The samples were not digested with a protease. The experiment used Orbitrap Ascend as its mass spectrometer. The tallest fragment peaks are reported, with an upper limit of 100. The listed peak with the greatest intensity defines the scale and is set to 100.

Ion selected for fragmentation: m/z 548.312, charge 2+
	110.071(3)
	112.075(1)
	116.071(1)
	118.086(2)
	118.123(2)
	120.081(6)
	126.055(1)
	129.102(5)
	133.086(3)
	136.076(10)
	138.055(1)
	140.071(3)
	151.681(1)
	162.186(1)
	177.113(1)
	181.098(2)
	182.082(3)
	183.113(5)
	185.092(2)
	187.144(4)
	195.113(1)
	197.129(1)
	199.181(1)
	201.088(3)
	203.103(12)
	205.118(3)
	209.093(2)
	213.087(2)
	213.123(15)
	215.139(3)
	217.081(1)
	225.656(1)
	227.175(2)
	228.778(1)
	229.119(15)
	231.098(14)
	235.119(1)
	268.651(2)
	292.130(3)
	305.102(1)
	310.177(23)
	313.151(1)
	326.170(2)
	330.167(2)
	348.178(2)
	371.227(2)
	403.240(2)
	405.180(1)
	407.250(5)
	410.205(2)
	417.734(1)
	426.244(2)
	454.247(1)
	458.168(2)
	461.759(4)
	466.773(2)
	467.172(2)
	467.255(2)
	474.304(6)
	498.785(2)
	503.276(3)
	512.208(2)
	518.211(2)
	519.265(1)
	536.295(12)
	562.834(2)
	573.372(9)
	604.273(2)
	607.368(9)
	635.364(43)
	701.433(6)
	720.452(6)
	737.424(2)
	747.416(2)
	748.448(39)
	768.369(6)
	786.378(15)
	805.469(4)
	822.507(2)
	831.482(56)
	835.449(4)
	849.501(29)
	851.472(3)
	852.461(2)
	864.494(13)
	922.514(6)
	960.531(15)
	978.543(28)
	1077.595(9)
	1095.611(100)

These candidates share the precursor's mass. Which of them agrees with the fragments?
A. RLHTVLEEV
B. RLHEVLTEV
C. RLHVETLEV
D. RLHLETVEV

B
Series b and y, matched ions: 6 for A, 9 for B, 5 for C and 4 for D.

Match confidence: high
Peak annotations: 110.071 (imm. H) | 118.086 (y1) | 229.119 (y2-H2O) | 268.651 (b4++) | 330.167 (y3-H2O) | 348.178 (y3) | 407.250 (b3) | 519.265 (b4-NH3) | 536.295 (b4) | 607.368 (a5) | 635.364 (b5) | 720.452 (a6) | 748.448 (b6) | 831.482 (b7-H2O) | 849.501 (b7) | 960.531 (b8-H2O) | 978.543 (b8) | 1095.611 (precursor)
Looks chimeric with: TEYQVVTRV, charge 2, m/z 547.80; its peaks: 231.098 (b2) | 474.304 (y4) | 573.372 (y5) | 701.433 (y6) | 864.494 (y7)